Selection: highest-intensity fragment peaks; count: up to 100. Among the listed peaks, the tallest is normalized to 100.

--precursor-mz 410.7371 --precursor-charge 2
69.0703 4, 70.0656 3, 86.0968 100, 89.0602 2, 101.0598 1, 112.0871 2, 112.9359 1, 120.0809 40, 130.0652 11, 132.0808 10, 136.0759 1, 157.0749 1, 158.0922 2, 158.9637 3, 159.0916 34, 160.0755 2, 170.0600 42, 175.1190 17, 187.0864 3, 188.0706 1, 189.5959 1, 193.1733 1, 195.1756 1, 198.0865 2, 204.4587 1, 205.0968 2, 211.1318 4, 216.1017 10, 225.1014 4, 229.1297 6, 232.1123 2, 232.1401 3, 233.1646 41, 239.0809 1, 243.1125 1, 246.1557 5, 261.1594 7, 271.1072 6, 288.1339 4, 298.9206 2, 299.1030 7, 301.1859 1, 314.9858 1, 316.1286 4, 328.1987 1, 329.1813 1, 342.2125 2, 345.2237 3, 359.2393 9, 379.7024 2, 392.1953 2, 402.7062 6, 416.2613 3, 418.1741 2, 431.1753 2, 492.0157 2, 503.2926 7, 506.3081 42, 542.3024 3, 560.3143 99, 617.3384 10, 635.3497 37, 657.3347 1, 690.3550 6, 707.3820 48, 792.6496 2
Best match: IFGSALGR
Chance of being right: 99%
Runners-up: none close
Molecular formula: C37H61N11O10 | Precursor mass error: -0.8 ppm | Share of listed intensity explained: 56% | Bonds covered: 7 of 7 | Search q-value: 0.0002 | Measured neutral mass: 819.460 Da | Order taken from the database: none
What each peak is: immonium L/I at 86.0968 | y6 at 560.3143 | y7 at 707.3820 | a2 at 233.1646 | immonium F at 120.0809 | y1 at 175.1190 | y5 at 503.2926 | b2 at 261.1594 | y7-NH3 at 690.3550 | y4 at 416.2613 | y6-H2O at 542.3024 | y3 at 345.2237 | y2 at 232.1401 | y1-NH3 at 158.0922 | FG internal at 205.0968 | immonium R-NH3 at 112.0871 | y3-NH3 at 328.1987 | GSAL internal at 329.1813

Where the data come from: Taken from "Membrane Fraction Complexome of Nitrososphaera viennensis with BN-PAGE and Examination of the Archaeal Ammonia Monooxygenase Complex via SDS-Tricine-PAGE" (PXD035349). Sample species: Nitrososphaera viennensis EN76. Membrane fractions were isolated by ultracentrifugation, solubilised with DDM and separated by 3-12% BN-PAGE or 15% SDS-Tricine-PAGE. Gel bands were reduced, alkylated and digested with trypsin, chymotrypsin or GluC, then desalted on C18 StageTips. Analysis by nanoLC-MS/MS on a Q Exactive HF-X with HCD. The sample: strain: EN76; material: membrane fraction; medium: freshwater medium with ammonium chloride and pyruvate; setting: continuous bioreactor culture; extract: n-dodecyl-beta-D-maltoside solubilised membrane proteins, gel bands. Cleavage enzyme: trypsin. Where isotope peaks gave a fragment's charge, it was converted to its singly charged m/z.